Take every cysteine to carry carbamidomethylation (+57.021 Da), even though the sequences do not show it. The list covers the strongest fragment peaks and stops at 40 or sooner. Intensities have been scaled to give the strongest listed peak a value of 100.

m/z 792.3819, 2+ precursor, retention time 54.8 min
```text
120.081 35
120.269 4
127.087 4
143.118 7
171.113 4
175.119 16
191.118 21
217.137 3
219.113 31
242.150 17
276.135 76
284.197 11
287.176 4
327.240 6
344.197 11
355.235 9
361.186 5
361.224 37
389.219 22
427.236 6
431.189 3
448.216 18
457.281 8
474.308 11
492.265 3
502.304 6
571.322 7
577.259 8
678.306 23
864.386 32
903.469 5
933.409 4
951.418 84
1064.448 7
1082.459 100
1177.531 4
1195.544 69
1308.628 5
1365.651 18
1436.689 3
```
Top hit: FAGLLMSWTESGER, 0.99
Mods: none; Calculated monoisotopic mass: 1582.7450 Da; Precursor error: +2.7 ppm; Intensity explained: 92%; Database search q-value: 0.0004; Protein's organism: Candidatus Nitrospira; Observed mass: 1582.749 Da
Peak identities:
```text
120.081 35 immonium F
120.269 4 ?
127.087 4 ?
143.118 7 internal GL-CO
171.113 4 internal GL
175.119 16 y1
191.118 21 a2
217.137 3 ?
219.113 31 b2
242.150 17 internal AGL
276.135 76 b3
284.197 11 internal GLL
287.176 4 ?
327.240 6 ?
344.197 11 ?
355.235 9 internal AGLL
361.186 5 y3
361.224 37 a4
389.219 22 b4
427.236 6 ?
431.189 3 y4-NH3
448.216 18 y4
457.281 8 ?
474.308 11 a5
492.265 3 ?
502.304 6 b5
571.322 7 ?
577.259 8 y5
678.306 23 y6
864.386 32 y7
903.469 5 ?
933.409 4 y8-H2O
951.418 84 y8
1064.448 7 y9-H2O
1082.459 100 y9
1177.531 4 y10-H2O
1195.544 69 y10
1308.628 5 y11
1365.651 18 y12
1436.689 3 y13
```

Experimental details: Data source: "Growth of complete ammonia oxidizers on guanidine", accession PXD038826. The sample under study is from Candidatus Nitrospira inopinata. The enzyme used for digestion was trypsin. Fragment spectra were generated by HCD and measured on Q Exactive HF.